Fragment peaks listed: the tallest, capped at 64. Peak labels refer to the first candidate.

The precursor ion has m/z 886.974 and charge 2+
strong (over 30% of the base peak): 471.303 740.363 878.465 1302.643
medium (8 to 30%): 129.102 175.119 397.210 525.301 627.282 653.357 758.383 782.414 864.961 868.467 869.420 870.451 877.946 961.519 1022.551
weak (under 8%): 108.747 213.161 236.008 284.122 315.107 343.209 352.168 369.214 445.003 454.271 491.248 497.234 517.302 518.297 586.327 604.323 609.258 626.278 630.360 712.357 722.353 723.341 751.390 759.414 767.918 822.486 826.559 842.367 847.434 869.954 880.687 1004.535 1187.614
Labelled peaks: {"y1 +R": 175.119, "y3 +PA": 343.209, "y4 +K": 471.303, "y5 +D": 586.327, "y9": 1022.551, "y13^2+": 767.918, "b6": 751.390, "b8 +PI": 961.519, "b10 +PE": 1187.614, "b11 +D": 1302.643, "prec-NH3^2+": 878.465}
ID: THREVQPIPEDKPAR (confident, 99%)
Protein: RNA helicase (Amuc_0452, B2UNH8)
Organism: Akkermansia muciniphila
Precursor neutral mass: 1771.933 Da

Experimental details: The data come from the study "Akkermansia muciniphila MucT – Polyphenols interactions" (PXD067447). Source species: Akkermansia muciniphila ATCC BAA-835. Protease used: trypsin. The instrument in this experiment was Orbitrap Exploris 480; ions were fragmented by HCD.